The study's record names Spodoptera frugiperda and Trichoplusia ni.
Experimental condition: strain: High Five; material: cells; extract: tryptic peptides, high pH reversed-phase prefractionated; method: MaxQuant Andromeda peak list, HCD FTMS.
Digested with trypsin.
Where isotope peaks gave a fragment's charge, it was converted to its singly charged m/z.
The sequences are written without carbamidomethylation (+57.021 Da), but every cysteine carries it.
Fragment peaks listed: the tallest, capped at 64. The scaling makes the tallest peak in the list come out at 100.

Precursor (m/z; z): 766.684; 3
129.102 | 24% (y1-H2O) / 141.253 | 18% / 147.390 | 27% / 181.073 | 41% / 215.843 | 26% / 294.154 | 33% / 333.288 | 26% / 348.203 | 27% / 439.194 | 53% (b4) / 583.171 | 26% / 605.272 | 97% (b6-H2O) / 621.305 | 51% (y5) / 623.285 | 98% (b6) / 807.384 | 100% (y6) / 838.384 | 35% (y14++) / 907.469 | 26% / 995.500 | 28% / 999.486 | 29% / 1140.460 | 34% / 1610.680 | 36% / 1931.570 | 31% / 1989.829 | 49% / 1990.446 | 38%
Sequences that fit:
1) HAETPSPPTEDTEVWSMQQK - 60%